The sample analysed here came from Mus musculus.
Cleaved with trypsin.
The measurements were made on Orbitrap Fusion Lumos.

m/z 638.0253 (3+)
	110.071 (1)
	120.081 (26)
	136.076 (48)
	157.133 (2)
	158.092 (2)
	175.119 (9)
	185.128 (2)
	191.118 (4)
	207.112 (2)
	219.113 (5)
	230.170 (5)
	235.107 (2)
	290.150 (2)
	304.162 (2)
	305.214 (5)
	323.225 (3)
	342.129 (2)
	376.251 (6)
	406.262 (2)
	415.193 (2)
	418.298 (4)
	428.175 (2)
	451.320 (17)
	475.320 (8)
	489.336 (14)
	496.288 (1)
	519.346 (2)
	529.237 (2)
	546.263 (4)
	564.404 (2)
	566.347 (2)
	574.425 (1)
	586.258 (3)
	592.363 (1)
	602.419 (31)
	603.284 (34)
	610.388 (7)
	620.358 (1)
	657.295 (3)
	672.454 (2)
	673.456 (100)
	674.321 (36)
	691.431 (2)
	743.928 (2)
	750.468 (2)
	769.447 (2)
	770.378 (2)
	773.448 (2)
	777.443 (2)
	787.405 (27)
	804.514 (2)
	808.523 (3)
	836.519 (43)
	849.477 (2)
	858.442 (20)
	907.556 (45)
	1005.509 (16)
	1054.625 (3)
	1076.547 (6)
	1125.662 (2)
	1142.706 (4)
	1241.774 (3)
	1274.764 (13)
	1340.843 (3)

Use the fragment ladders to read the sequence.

The neutral mass of the precursor (m/z 638.0253, 3+) is 1911.054 Da.

y series, read from the C-terminus, starting from water plus a proton (19.018):
y1 175.119: +156.101 = R
y2 304.162: +129.043 = E
y4 546.263: +242.101 = a mass that would fit N + Q
y5 603.284: +57.021 = G
y6 674.321: +71.037 = A
y7 787.405: +113.084 = L/I
y8 858.442: +71.037 = A
y9 1005.509: +147.067 = F
y10 1076.547: +71.038 = A
Intact peptide (MH+) less the final y ion: 835.51 = a gap (residues unknown)

Reading the b ions from the N-terminus, with a proton (1.007) as the start:
b1 376.251: +375.244 = A with the terminal +304.21
b2 489.336: +113.085 = L/I
b3 602.419: +113.083 = L/I
b4 673.456: +71.037 = A
b5 836.519: +163.063 = Y
b6 907.556: +71.037 = A
b7 1054.625: +147.069 = F
b8 1125.662: +71.037 = A

These singly charged ions give only part of the sequence: (+304.21)-ALLAYAFALAG(242.101 Da)ER. L stands for leucine or isoleucine, which have the same mass.

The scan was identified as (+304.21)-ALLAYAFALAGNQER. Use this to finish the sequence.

The gap of 242.101 is NQ, calculated 242.102.
Its calculated mass is 1911.054 Da, and the precursor gives 1911.054.

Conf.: confident, 99%
Fragment assignments:
F immonium: 120.08
Y immonium: 136.08
int. LA-CO: 157.13
y1-NH3: 158.09
y1: 175.12
int. LA: 185.13
int. AF-CO: 191.12
int. AY-CO: 207.11
int. AF: 219.11
int. AY: 235.11
int. AFA: 290.15
y2: 304.16
whole tag: 305.21
b1: 376.25
y3-NH3: 415.19
b2: 489.34
y4-NH3: 529.24
y4: 546.26
a3: 574.43
y5-NH3: 586.26
b3: 602.42
y5: 603.28
y6-NH3: 657.30
b4: 673.46
y6: 674.32
y7-NH3: 770.38
y7: 787.41
a5: 808.52
b5: 836.52
y8: 858.44
b6: 907.56
y9: 1005.51
b7: 1054.63
y10: 1076.55
b8: 1125.66